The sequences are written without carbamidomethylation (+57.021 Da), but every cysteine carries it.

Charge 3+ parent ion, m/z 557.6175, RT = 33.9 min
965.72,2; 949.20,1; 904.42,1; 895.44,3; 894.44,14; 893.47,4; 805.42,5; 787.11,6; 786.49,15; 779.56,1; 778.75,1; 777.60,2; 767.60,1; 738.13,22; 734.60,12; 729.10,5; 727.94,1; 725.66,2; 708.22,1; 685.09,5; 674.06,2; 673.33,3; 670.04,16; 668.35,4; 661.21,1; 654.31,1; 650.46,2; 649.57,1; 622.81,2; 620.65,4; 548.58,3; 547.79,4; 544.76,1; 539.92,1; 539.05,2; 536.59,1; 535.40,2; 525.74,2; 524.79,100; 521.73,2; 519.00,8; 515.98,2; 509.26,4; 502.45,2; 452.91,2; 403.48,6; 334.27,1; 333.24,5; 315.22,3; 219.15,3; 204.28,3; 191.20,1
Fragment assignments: 204.28 y2 +GK; 333.24 y3 +E; 668.35 y6 +GYD; 805.42 y7 +H; 403.48 y7++; 509.26 y9++ +LV; 673.33 y12++ +TNL; 738.13 y13++ +E; 786.49 y14++ +P; 524.79 y14+++; 502.45 b9++; 670.04 b12++ +GYD; 734.60 b13++ +E; 315.22 y3-H2O; 729.10 y13-H2O++; 777.60 y14-H2O++; 519.00 y14-H2O+++ or y14-NH3+++
Interpretation: VPETNLLVHGYDEGK, confident
Calculated mass: 1669.8312 Da; Cleavages seen: 8 of 14; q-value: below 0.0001; Order taken from the database: T4-L6, L7-V8, G10-D12, G14-K15

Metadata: The specimen is from Verticillium longisporum. Conditions of this sample: strain: Vl43; material: culture supernatant (exoproteome); medium: simulated xylem medium; time: 4 days in test medium after 4 days pre-culture. Proteins were cut into peptides with trypsin. The measurements used LTQ Orbitrap Velos as the mass spectrometer and CID for fragmentation. Fragments were measured at unit resolution, so match them within 0.5 m/z.